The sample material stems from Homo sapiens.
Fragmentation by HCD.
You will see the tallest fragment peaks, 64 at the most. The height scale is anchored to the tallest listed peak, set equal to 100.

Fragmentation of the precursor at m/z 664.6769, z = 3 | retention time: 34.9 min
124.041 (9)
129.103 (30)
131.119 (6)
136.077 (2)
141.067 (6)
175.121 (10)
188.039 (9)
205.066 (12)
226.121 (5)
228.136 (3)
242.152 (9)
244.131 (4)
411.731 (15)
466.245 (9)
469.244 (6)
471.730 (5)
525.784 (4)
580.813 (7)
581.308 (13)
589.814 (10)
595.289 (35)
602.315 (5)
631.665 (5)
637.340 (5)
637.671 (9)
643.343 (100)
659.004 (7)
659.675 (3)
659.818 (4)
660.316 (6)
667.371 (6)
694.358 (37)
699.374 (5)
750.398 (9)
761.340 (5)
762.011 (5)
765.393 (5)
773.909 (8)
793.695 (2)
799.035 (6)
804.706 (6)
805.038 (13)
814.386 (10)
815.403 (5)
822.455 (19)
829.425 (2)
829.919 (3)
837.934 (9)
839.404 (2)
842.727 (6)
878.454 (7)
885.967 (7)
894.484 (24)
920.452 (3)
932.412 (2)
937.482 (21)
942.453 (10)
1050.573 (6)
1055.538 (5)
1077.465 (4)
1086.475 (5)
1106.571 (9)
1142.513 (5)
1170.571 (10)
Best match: GM(ox)LQRPDQLDKVEQYR
Probability correct: 99%
Theoretical neutral mass: 1990.9895 Da | Precursor error: +9.7 ppm | Protein's organism: Homo sapiens | Measured neutral mass: 1991.009 Da | Order not fixed by the main ion series: G1-M2, Q14-Y15
Assigned peaks:
124.041 (9) ?
129.103 (30) ?
131.119 (6) ?
136.077 (2) Imm-Y
141.067 (6) b2-CH4SO
175.121 (10) y1
188.039 (9) ?
205.066 (12) b2
226.121 (5) ?
228.136 (3) ?
242.152 (9) LQ internal
244.131 (4) DK internal
411.731 (15) y6²⁺
466.245 (9) y3
469.244 (6) y7²⁺
471.730 (5) b8²⁺
525.784 (4) y8²⁺
580.813 (7) y9-H2O²⁺
581.308 (13) y9-NH3²⁺
589.814 (10) y9²⁺
595.289 (35) y4
602.315 (5) b5
631.665 (5) ?
637.340 (5) ?
637.671 (9) ?
643.343 (100) precursor-CH4SO³⁺
659.004 (7) precursor-NH3³⁺
659.675 (3) ?
659.818 (4) ?
660.316 (6) ?
667.371 (6) ?
694.358 (37) y5
699.374 (5) b6
750.398 (9) b7-CH4SO
761.340 (5) ?
762.011 (5) ?
765.393 (5) y12-NH3²⁺
773.909 (8) y12²⁺
793.695 (2) ?
799.035 (6) ?
804.706 (6) ?
805.038 (13) ?
814.386 (10) b7
815.403 (5) ?
822.455 (19) y6
829.425 (2) y13-NH3²⁺
829.919 (3) ?
837.934 (9) y13²⁺
839.404 (2) ?
842.727 (6) ?
878.454 (7) b8-CH4SO
885.967 (7) y14-NH3²⁺
894.484 (24) y14²⁺
920.452 (3) y7-NH3
932.412 (2) ?
937.482 (21) y7
942.453 (10) b8
1050.573 (6) y8
1055.538 (5) b9
1077.465 (4) ?
1086.475 (5) ?
1106.571 (9) b10-CH4SO
1142.513 (5) ?
1170.571 (10) b10